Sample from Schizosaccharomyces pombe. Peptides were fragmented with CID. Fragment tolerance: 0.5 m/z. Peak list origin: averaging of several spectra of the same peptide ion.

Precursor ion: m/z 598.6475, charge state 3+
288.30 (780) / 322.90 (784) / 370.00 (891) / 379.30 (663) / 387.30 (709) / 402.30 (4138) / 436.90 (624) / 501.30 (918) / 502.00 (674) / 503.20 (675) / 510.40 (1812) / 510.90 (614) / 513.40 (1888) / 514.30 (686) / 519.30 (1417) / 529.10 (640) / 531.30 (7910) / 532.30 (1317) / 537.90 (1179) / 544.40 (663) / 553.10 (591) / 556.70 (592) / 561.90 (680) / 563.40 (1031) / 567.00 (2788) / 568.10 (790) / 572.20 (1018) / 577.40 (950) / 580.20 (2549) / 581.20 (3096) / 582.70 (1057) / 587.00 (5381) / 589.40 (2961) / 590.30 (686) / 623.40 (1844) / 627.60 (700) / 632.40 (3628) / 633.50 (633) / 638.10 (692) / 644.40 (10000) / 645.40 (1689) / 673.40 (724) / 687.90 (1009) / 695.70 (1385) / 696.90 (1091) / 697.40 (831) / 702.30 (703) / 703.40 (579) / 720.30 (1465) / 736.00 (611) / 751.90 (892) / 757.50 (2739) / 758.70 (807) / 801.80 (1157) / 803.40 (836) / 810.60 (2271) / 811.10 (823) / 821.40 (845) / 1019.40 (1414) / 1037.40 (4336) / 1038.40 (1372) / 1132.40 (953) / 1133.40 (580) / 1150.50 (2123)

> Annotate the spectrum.
mz,ion
288.30,y2 +LR
402.30,y3 +N
531.30,y4 +E
644.40,y5 +I
322.90,y5++
757.50,y6 +I
379.30,y6++
537.90,y9++ +TSE
638.10,y11++ +SI
695.70,y12++ +D
751.90,y13++ +L
720.30,b6
821.40,b7 +T
1037.40,b9 +SE
519.30,b9++
1150.50,b10 +I
632.40,b11++ +I
810.60,b14++ +ENL
387.30,b3-H2O
503.20,b4-NH3
702.30,b6-H2O
803.40,b7-H2O
510.40,b9-H2O++
567.00,b10-H2O++
623.40,b11-H2O++
687.90,b12-H2O++
532.30,y4 isotope
645.40,y5 isotope
1038.40,b9 isotope

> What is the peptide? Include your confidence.
1) QYLDSITSEIIENLR, confident, 99%

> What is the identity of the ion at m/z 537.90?
Ion: y9++. m/z: 537.90. Corresponds to the last 9 residues (TSEIIENLR), charge 2+.

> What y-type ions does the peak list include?
y2, y3, y4, y5, y6, y9, y11, y12 and y13.